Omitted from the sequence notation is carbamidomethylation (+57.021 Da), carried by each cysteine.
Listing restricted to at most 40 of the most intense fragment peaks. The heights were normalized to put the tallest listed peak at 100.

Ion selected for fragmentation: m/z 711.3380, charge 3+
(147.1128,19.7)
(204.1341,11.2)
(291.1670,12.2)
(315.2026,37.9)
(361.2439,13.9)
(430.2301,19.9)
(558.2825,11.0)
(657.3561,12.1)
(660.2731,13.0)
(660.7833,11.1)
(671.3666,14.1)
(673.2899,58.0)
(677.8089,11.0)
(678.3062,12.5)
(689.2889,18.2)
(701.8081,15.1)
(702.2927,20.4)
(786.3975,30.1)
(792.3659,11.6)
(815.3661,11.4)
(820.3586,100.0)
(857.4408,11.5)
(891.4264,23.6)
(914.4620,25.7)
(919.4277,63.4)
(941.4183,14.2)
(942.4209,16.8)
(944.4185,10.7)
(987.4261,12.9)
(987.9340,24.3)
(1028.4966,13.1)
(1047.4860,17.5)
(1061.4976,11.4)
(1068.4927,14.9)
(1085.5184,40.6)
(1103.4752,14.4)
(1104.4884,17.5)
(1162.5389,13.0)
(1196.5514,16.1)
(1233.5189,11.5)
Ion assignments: 147.1128 -> y(1), 315.2026 -> y(3), 430.2301 -> y(4), 558.2825 -> y(5), 671.3666 -> y(6), 673.2899 -> b(6), 786.3975 -> y(7), 792.3659 -> a(7), 820.3586 -> b(7), 857.4408 -> y(8), 891.4264 -> a(8), 914.4620 -> y(9), 919.4277 -> b(8), 944.4185 -> y(18)-NH3++, 1028.4966 -> y(10), 1047.4860 -> b(9), 1068.4927 -> y(11)-NH3, 1085.5184 -> y(11), 1196.5514 -> y(12)-NH3
Putative peptide: ARENSDFVQGNGADLQDPAK
Confidence: firm, 99%
Other contenders: none close
Modified residues: none | Theoretical neutral mass: 2130.9930 Da | Precursor error: -0.4 ppm | Backbone bonds with an ion: 13 of 19 | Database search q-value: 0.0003 | From protein: Fibulin-1 (Fbln1, Q08879)

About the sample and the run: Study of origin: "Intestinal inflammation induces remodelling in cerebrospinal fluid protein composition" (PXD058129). Organism of origin: Mus musculus. Conditions of this sample: material: cerebrospinal fluid; extract: ENRICH-iST bead enrichment. For digestion, trypsin was used. MS instrument: Q Exactive.